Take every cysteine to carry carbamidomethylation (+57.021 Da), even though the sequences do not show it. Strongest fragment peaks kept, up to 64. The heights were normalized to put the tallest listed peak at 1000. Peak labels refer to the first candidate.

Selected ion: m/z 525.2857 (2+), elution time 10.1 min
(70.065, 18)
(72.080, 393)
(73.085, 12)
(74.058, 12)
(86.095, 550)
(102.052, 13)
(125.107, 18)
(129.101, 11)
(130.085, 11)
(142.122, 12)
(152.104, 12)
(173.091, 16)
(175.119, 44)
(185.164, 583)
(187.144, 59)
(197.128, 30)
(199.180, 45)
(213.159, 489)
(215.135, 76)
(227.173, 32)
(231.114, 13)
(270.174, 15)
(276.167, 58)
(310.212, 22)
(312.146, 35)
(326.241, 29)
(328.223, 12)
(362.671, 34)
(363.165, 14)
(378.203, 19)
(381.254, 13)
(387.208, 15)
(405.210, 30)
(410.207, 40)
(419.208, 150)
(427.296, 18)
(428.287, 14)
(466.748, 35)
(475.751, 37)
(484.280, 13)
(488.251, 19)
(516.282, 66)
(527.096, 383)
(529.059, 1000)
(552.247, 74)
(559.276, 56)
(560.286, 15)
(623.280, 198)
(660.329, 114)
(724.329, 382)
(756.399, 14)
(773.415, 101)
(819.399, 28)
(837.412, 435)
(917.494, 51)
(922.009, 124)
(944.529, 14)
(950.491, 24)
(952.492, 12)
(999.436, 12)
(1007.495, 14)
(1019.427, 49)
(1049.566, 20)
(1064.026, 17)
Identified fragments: 175.119 -> y1, 276.167 -> y2, 405.210 -> y3, 552.247 -> y4, 623.280 -> y5, 312.146 -> y5^2, 724.329 -> y6, 362.671 -> y6^2, 837.412 -> y7, 419.208 -> y7^2, 950.491 -> y8, 475.751 -> y8^2, 213.159 -> b2, 326.241 -> b3, 427.296 -> b4, 660.329 -> y6-CH4SO, 773.415 -> y7-CH4SO, 819.399 -> y7-H2O, 387.208 -> y7-CH4SO^2, 410.207 -> y7-H2O^2, 466.748 -> y8-H2O^2, 756.399 -> b7-H2O, 185.164 -> a2, 516.282 -> p-H2O^2, 1049.566 -> p, 173.091 -> internal TA, 199.180 -> internal LL-CO, 227.173 -> internal LL, 310.212 -> internal LLT-H2O, 328.223 -> internal LLT, 72.080 -> imm. V, 74.058 -> imm. T, 86.095 -> imm. L/I, 73.085 -> imm. V iso1
Potential peptides:
1. VLLTAM[+15.9949]ETR (near certain)
Error: -1.7 ppm | Matched intensity: 66% | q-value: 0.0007 | Precursor neutral mass: 1048.557 Da

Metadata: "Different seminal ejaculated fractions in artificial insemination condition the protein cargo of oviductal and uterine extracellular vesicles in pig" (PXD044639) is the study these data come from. This one is from Sus scrofa domesticus. Sample conditions: strain: Large White x Landrace crossbred sows; time: day 6 after onset of estrus or insemination; method: Agilent 6550 Q-TOF, reversed-phase C18, positive ESI, auto MS/MS. Protease used: trypsin. Frag. method: CID.